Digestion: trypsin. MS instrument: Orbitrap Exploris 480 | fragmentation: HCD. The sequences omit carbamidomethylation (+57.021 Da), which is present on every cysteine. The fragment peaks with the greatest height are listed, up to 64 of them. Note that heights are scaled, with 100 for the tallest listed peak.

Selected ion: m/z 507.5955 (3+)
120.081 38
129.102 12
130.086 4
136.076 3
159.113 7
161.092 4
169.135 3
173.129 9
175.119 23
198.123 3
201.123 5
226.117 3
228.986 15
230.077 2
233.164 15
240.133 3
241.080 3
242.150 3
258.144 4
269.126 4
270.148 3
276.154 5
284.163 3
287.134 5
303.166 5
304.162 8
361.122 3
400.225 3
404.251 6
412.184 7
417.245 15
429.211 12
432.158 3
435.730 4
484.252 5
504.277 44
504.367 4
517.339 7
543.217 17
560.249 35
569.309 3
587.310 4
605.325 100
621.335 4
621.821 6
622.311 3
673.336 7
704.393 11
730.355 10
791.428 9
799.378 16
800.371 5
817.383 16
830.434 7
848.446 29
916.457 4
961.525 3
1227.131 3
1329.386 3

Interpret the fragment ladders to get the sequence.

The precursor ion at m/z 507.5955 carries charge 3+, so its neutral mass is 1519.765 Da.

From a start of water plus a proton (19.018), the y ions read from the C-terminal end:
y1 175.119: +156.101 = R
y2 304.162: +129.043 = E
y3 417.245: +113.083 = L/I
y4 504.277: +87.032 = S
y5 605.325: +101.048 = T
y6 704.393: +99.068 = V
y7 791.428: +87.035 = S
y8 848.446: +57.018 = G
y9 961.525: +113.079 = L/I
Whole peptide (MH+) minus the last y ion: 559.25 = a gap, not read here

From the N-terminus, the b series, with one proton (1.007) as its origin:
b(n) 429.211: +428.204 = a gap, not read here
b(n) 560.249: +131.038 = M
b(n) 673.336: +113.087 = L/I
b(n) 730.355: +57.019 = G
b(n) 817.383: +87.028 = S
b(n) 916.457: +99.074 = V

Partial sequence: <gap 428.204>MLGSVTSLER. Read L as L or I.

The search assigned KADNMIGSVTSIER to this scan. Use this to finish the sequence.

KADN accounts for the 428.204 gap (calc. 428.202).
Total: 1519.766 Da calculated, 1519.765 Da from the precursor.

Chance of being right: 99%
Assigned peaks: int. VT-CO 173.129, y1 175.119, int. VT 201.123, int. DN 230.077, int. IGS-H2O 240.133, int. IGS 258.144, y2-NH3 287.134, y5++ 303.166, y2 304.162, b4-NH3 412.184, y3 417.245, b4 429.211, y4 504.277, b5-NH3 543.217, b5 560.249, y5-H2O 587.310, y5 605.325, b6 673.336, y6 704.393, b7 730.355, y7 791.428, b8-H2O 799.378, b8 817.383, y8-H2O 830.434, y8 848.446, b9 916.457, y9 961.525